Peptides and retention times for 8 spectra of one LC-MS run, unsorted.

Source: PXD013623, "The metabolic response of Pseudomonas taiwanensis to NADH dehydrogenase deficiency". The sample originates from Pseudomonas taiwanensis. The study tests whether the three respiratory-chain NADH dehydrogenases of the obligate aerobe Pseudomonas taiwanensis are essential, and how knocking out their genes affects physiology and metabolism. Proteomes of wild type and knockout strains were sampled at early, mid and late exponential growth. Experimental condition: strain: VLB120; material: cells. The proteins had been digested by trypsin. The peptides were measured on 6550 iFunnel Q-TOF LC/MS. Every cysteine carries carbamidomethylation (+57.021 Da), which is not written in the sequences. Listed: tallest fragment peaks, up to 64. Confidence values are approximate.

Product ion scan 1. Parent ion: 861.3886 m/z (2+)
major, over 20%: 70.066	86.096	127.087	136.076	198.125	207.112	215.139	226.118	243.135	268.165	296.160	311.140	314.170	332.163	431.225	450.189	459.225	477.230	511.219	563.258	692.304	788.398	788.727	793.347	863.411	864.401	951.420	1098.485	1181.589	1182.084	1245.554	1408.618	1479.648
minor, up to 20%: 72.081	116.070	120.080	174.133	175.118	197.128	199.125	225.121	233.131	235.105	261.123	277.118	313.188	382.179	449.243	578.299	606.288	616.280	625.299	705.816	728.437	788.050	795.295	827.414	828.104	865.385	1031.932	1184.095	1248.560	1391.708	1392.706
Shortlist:
1. EIAYFFSATELCDR [secure]
Identified fragments: 86.096 is L/I immonium, 120.080 is F immonium, 136.076 is Y immonium, 175.118 is y1, 215.139 is a2, 225.121 is b2-H2O, 243.135 is b2, 296.160 is b3-H2O, 311.140 is internal-YF, 314.170 is b3, 459.225 is b4-H2O, 477.230 is b4, 563.258 is y4, 606.288 is b5-H2O, 692.304 is y5, 793.347 is y6, 864.401 is y7, 951.420 is y8, 1098.485 is y9, 1245.554 is y10, 1408.618 is y11, 1479.648 is y12
tR = 54.5 min

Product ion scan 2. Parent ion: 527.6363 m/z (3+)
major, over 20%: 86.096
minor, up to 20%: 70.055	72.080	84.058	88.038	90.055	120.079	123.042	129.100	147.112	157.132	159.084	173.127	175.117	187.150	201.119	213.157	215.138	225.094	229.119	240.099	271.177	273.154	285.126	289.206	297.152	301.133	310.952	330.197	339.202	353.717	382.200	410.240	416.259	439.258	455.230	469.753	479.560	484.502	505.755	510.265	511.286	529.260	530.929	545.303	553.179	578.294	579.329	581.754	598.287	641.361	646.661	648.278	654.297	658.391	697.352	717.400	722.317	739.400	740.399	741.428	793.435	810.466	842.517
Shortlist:
1. IPQATLDALLEQLR [secure]
Identified fragments: 86.096 is L/I immonium, 88.038 is D immonium, 175.117 is y1, 215.138 is internal-TL, 229.119 is internal-LD, 271.177 is y2-NH3, 273.154 is y4 2+, 339.202 is b3, 410.240 is b4, 416.259 is y3, 511.286 is b5, 545.303 is y4, 641.361 is y5-NH3, 658.391 is y5, 739.400 is b7, 842.517 is y7
tR = 72.1 min

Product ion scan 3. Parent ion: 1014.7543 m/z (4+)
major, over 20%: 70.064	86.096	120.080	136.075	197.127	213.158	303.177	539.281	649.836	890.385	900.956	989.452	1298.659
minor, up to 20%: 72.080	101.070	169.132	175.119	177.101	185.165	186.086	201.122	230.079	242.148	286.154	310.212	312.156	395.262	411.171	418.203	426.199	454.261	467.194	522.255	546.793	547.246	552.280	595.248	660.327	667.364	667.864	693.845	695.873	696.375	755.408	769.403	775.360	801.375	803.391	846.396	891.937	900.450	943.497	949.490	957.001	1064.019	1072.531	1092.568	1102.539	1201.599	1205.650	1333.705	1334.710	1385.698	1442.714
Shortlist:
1. VLTVDLHADQIQGFFDIPVDNIYGSPVLVDDIEDQR [secure]
Identified fragments: 70.064 is P immonium, 72.080 is V immonium, 86.096 is L/I immonium, 101.070 is Q immonium, 120.080 is F immonium, 136.075 is Y immonium, 169.132 is internal-PV-CO, 175.119 is y1, 185.165 is a2, 186.086 is internal-QG, 197.127 is internal-PV, 201.122 is internal-TV, 213.158 is b2, 230.079 is internal-DN, 242.148 is internal-QI, 286.154 is y2-NH3, 303.177 is y2, 310.212 is internal-IPV, 312.156 is internal-PVD, 395.262 is b4-H2O, 418.203 is y3, 426.199 is internal-PVDN, 467.194 is internal-GFFD, 539.281 is internal-PVDNI, 546.793 is b10 2+, 547.246 is y4, 649.836 is y11 2+, 660.327 is y5, 667.364 is b12 2+, 695.873 is b13 2+, 769.403 is b14 2+, 775.360 is y6, 803.391 is y14 2+, 890.385 is y7, 891.937 is b16-NH3 2+, 900.450 is b16 2+, 957.001 is b17 2+, 989.452 is y8, 1064.019 is y19-NH3 2+, 1072.531 is y19 2+, 1092.568 is b10, 1102.539 is y9, 1201.599 is y10, 1205.650 is b11, 1298.659 is y11, 1333.705 is b12, 1334.710 is b12 13C, 1385.698 is y12, 1442.714 is y13
tR = 90.4 min

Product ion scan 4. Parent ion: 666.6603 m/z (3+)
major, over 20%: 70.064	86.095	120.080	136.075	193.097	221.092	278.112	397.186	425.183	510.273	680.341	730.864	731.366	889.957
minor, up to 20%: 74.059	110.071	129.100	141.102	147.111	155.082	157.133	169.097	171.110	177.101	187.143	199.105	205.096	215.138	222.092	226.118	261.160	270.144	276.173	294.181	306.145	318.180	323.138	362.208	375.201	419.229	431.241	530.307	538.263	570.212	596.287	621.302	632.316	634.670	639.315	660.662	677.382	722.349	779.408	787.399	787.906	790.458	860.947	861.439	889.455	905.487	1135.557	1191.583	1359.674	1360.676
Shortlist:
1. GYGFITPAGGGDDLFVHFK [secure]
Identified fragments: 70.064 is P immonium, 74.059 is y1 2+, 86.095 is L/I immonium, 110.071 is H immonium, 120.080 is F immonium, 136.075 is Y immonium, 141.102 is internal-PA-CO, 147.111 is y1, 169.097 is internal-PA, 177.101 is internal-GF-CO, 187.143 is internal-IT-CO, 193.097 is a2, 205.096 is internal-GF, 215.138 is internal-IT, 221.092 is b2, 226.118 is internal-PAG, 261.160 is internal-FI, 270.144 is internal-TPA, 276.173 is y2-H2O, 278.112 is b3, 294.181 is y2, 318.180 is internal-GFI, 362.208 is internal-FIT, 397.186 is a4, 419.229 is internal-GFIT, 425.183 is b4, 431.241 is y3, 510.273 is a5, 530.307 is y4, 538.263 is b5, 596.287 is y11 2+, 621.302 is b6-H2O, 639.315 is b6, 660.662 is precursor-H2O 3+, 677.382 is y5, 680.341 is y13 2+, 722.349 is y14-NH3 2+, 730.864 is y14 2+, 731.366 is y14 2+ 13C, 787.399 is y15 2+, 790.458 is y6, 860.947 is y16 2+, 889.455 is y17 2+, 889.957 is y17 2+ 13C, 905.487 is y7, 1191.583 is y11, 1359.674 is y13, 1360.676 is y13 13C
tR = 60.3 min

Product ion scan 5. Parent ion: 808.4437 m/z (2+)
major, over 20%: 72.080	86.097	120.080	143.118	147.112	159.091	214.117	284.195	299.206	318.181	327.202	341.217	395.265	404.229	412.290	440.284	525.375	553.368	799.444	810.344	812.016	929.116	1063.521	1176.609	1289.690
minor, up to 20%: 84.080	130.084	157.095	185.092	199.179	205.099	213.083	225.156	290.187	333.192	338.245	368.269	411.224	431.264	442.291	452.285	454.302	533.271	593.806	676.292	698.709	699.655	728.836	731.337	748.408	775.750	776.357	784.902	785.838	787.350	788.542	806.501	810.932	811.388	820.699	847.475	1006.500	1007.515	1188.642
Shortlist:
1. GVGLLIGCVLTEAWK [secure]
Identified fragments: 72.080 is V immonium, 84.080 is K-NH3 immonium, 86.097 is L/I immonium, 130.084 is y1-NH3, 147.112 is y1, 157.095 is b2, 159.091 is W immonium, 214.117 is b3, 284.195 is internal-GLL, 299.206 is a4, 327.202 is b4, 333.192 is y2, 404.229 is y3, 412.290 is a5, 440.284 is b5, 525.375 is a6, 533.271 is y4, 553.368 is b6, 799.444 is precursor-H2O 2+, 1006.500 is y8, 1063.521 is y9, 1176.609 is y10, 1289.690 is y11
tR = 81.4 min

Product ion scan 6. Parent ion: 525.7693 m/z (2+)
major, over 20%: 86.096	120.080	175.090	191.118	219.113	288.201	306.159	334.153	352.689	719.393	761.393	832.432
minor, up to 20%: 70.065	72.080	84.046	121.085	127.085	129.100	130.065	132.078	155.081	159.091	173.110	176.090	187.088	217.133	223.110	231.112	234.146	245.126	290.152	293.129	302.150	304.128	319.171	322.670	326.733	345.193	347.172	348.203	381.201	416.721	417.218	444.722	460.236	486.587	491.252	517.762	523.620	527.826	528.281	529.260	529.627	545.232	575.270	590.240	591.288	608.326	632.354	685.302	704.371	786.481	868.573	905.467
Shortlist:
1. AFAGPFGDIR [secure]
Identified fragments: 70.065 is P immonium, 86.096 is L/I immonium, 120.080 is F immonium, 121.085 is F immonium 13C, 127.085 is internal-GP-CO, 155.081 is internal-GP, 191.118 is a2, 219.113 is b2, 288.201 is y2, 290.152 is b3, 302.150 is internal-GPF, 347.172 is b4, 352.689 is y6 2+, 381.201 is y7 2+, 416.721 is y8 2+, 591.288 is b6, 704.371 is y6, 761.393 is y7, 832.432 is y8
tR = 37.3 min

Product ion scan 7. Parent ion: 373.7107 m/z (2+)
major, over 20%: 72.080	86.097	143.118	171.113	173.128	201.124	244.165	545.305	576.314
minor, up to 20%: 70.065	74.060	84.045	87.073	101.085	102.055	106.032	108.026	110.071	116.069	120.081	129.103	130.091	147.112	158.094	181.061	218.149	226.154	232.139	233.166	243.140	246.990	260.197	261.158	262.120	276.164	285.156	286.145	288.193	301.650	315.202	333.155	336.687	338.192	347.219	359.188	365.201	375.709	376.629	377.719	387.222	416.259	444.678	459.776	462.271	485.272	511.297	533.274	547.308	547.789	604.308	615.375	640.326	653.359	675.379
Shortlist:
1. AVNFAPK [secure]
Identified fragments: 70.065 is P immonium, 72.080 is V immonium, 120.081 is F immonium, 129.103 is y1-H2O, 143.118 is a2, 147.112 is y1, 171.113 is b2, 226.154 is y2-H2O, 244.165 is y2, 262.120 is internal-NF, 285.156 is b3, 315.202 is y3, 333.155 is internal-NFA, 338.192 is y6 2+, 365.201 is precursor-NH3 2+, 462.271 is y4, 576.314 is y5, 675.379 is y6
tR = 9.7 min

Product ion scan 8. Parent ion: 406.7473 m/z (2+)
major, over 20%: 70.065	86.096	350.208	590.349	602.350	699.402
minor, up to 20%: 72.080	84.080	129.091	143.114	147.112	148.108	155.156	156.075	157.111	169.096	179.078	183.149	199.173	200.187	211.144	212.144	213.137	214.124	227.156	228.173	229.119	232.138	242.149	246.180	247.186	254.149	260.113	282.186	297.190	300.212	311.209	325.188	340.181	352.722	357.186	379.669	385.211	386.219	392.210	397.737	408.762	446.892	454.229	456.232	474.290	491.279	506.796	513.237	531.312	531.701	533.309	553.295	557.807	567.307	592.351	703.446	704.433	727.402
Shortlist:
1. LPAGVEVK [secure]
Identified fragments: 70.065 is P immonium, 72.080 is V immonium, 84.080 is K-NH3 immonium, 86.096 is L/I immonium, 147.112 is y1, 169.096 is internal-PA, 183.149 is a2, 211.144 is b2, 229.119 is internal-VE, 246.180 is y2, 325.188 is internal-PAGV, 350.208 is y7 2+, 397.737 is precursor-H2O 2+, 454.229 is internal-PAGVE, 474.290 is y4, 531.312 is y5, 553.295 is internal-PAGVEV, 567.307 is b6, 602.350 is y6, 699.402 is y7
tR = 12.0 min